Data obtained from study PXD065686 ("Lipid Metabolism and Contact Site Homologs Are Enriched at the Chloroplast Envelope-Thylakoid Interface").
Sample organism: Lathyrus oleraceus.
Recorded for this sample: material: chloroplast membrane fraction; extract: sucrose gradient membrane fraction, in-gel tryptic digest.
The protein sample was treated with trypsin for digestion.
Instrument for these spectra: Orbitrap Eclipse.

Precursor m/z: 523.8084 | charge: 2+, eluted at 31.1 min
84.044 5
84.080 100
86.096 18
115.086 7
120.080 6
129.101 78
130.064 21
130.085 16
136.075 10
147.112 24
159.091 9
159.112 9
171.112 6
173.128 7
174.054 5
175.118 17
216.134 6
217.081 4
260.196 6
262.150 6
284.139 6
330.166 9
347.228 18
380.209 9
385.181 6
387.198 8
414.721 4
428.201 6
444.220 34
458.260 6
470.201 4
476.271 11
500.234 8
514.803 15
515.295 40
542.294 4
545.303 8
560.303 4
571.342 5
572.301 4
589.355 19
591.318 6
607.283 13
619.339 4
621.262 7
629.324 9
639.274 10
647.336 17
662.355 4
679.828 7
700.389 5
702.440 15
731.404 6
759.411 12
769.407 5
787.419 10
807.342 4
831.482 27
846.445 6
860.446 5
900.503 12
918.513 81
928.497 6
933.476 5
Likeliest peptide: KSEILESLK (confidence 0.99)
Modified residues: none; Precursor error: +0.3 ppm; Share of listed intensity explained: 61%; Cleavages seen: 8 of 8; Precursor neutral mass: 1045.602 Da; Residues the ladder does not order: none
Labelled peaks: 84.044 (imm. E-H2O) | 84.080 (imm. K-NH3) | 86.096 (imm. L/I) | 129.101 (y1-H2O) | 130.085 (y1-NH3) | 147.112 (y1) | 216.134 (b2) | 260.196 (y2) | 330.166 (internal SEI) | 347.228 (y3) | 458.260 (b4) | 476.271 (y4) | 514.803 (precursor-H2O(2+)) | 515.295 (precursor-NH3(2+)) | 571.342 (b5) | 589.355 (y5) | 700.389 (b6) | 702.440 (y6) | 769.407 (b7-H2O) | 787.419 (b7) | 831.482 (y7) | 900.503 (b8) | 918.513 (y8)